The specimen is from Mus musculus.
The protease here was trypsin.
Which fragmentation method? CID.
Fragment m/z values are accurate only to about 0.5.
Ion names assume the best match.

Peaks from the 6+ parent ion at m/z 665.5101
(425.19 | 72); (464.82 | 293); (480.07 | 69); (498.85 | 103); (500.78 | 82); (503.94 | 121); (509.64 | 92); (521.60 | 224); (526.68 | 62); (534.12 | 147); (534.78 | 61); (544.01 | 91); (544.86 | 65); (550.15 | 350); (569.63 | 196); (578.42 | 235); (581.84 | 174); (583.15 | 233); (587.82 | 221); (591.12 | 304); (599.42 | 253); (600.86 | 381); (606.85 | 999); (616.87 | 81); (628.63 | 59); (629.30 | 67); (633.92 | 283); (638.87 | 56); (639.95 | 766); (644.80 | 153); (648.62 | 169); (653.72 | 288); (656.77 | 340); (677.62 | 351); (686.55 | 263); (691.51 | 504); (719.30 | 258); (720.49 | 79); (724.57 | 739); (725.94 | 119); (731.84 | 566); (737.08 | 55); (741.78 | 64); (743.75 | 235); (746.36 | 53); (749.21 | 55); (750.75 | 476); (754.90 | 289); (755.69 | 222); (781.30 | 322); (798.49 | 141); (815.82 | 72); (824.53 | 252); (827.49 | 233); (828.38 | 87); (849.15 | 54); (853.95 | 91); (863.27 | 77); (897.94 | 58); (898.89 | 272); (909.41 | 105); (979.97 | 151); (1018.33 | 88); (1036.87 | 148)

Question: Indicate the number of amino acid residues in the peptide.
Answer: The peptide is 32 residues long.

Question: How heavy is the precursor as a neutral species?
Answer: That works out to 3987.017 Da: (m/z − 1.00728) × 6.

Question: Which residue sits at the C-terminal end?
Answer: Lysine, written K.

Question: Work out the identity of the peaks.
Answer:
464.82,y6²⁺
578.42,y8²⁺ +NL
686.55,y10²⁺ +DT
824.53,y12²⁺ +FE
677.62,y16³⁺
731.84,y17³⁺ +Y
979.97,b16²⁺
1036.87,b17²⁺ +L

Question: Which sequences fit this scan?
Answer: [+229.1629]-FQSSAVM[+15.9949]ALQEASEAYLVGLFEDTNLC[+57.0215]AIHAK[+229.1629] [confident, 99%]

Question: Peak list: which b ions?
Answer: b16 and b17.

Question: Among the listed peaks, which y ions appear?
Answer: y6, y8, y10, y12, y16 and y17.

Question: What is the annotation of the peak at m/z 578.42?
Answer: The annotation at m/z 578.42 is y8²⁺, which stands for the last 8 residues (NLCAIHAK), charge 2+.